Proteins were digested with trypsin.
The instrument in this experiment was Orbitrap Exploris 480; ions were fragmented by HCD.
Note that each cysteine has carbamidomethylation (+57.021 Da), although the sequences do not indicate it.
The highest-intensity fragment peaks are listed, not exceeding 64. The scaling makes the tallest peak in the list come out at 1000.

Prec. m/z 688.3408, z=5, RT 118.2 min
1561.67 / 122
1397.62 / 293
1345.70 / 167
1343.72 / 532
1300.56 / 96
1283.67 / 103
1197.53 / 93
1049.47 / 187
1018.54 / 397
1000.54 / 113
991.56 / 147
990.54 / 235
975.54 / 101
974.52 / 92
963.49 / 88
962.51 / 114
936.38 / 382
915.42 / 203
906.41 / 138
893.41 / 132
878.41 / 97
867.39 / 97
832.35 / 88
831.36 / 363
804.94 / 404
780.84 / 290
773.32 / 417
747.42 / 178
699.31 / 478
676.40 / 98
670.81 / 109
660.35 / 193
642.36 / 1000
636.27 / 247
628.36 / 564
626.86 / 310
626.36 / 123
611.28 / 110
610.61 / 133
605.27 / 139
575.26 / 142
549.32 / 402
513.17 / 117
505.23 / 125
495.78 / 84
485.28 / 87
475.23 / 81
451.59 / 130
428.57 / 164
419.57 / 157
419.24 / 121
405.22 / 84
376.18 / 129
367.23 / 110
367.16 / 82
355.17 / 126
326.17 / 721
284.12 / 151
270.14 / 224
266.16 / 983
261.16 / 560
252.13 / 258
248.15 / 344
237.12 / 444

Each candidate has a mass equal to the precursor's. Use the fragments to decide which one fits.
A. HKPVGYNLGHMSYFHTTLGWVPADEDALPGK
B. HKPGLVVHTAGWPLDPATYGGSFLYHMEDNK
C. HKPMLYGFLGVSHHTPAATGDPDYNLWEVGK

B
Count of matched b and y ions: 1 for A, 21 for B and 1 for C.

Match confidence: near certain
Assignments: 261.16 y2 +NK; 376.18 y3 +D; 505.23 y4 +E; 636.27 y5 +M; 773.32 y6 +H; 936.38 y7 +Y; 1049.47 y8 +L; 670.81 y11(2+) +GSF; 1397.62 y12 +G; 699.31 y12(2+); 780.84 y13(2+) +Y; 831.36 y14(2+) +T; 915.42 y16(2+) +PA; 610.61 y16(3+); 266.16 b2 +HK; 485.28 b9(2+); 549.32 b11(2+) +AG; 642.36 b12(2+) +W; 428.57 b12(3+); 747.42 b14(2+) +PL; 804.94 b15(2+) +D; 906.41 y16-H2O(2+); 248.15 b2-H2O; 252.13 internal PAT-H2O; 270.14 internal PAT; 284.12 internal DPA; 326.17 internal PLD; 367.23 internal PGLV; 405.22 internal GSFL